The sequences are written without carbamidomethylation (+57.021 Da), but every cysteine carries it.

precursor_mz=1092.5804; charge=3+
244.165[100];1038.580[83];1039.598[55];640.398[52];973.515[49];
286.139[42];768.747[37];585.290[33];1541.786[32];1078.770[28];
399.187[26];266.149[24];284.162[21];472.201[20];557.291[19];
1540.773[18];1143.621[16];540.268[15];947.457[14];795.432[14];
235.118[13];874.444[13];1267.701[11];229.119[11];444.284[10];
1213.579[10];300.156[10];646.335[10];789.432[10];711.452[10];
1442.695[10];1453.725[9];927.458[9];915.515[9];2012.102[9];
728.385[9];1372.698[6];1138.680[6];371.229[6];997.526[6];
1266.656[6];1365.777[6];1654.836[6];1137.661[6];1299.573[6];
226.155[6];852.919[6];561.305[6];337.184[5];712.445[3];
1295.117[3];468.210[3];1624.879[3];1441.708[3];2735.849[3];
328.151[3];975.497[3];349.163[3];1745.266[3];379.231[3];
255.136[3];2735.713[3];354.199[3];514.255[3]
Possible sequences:
#1 ADVEGLLSFYGLPSPHNLVEVPTEAPVSLPK 0.90
Modifications: none
Theoretical neutral mass: 3274.7125 Da
Mass error: +2.1 ppm
Explained intensity: 52%
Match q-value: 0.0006
Species: Arabidopsis thaliana
Neutral mass: 3274.719 Da
Residues whose order the peaks leave open: A1-V3, E4-G5, L7-L18, V19-E20, P22-E24, P26-V27, S28-L29, P30-K31
Marked peaks:
244.165[100] <y2>;1038.580[83] <y10>;1039.598[55] <none>;640.398[52] <y6>;973.515[49] <none>;
286.139[42] <b3>;768.747[37] <none>;585.290[33] <b6>;1541.786[32] <none>;1078.770[28] <none>;
399.187[26] <int. PTEA>;266.149[24] <int. PVS-H2O>;284.162[21] <int. PVS>;472.201[20] <b5>;557.291[19] <a6>;
1540.773[18] <none>;1143.621[16] <none>;540.268[15] <none>;947.457[14] <b18-NH3 2+>;795.432[14] <none>;
235.118[13] <none>;874.444[13] <none>;1267.701[11] <none>;229.119[11] <none>;444.284[10] <y4>;
1213.579[10] <none>;300.156[10] <int. EGL>;646.335[10] <int. PSPHNL>;789.432[10] <none>;711.452[10] <y7>;
1442.695[10] <none>;1453.725[9] <none>;927.458[9] <none>;915.515[9] <none>;2012.102[9] <none>;
728.385[9] <none>;1372.698[6] <none>;1138.680[6] <none>;371.229[6] <int. GLLS>;997.526[6] <y19-NH3 2+>;
1266.656[6] <none>;1365.777[6] <y13>;1654.836[6] <none>;1137.661[6] <y11>;1299.573[6] <none>;
226.155[6] <y2-H2O>;852.919[6] <none>;561.305[6] <none>;337.184[5] <none>;712.445[3] <none>;
1295.117[3] <none>;468.210[3] <none>;1624.879[3] <none>;1441.708[3] <none>;2735.849[3] <none>;
328.151[3] <int. PTE>;975.497[3] <none>;349.163[3] <int. PHN>;1745.266[3] <none>;379.231[3] <none>;
255.136[3] <none>;2735.713[3] <none>;354.199[3] <none>;514.255[3] <none>

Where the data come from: The sample material stems from Arabidopsis thaliana. The peptides come from proteins digested with trypsin. MS/MS acquired on Q Exactive.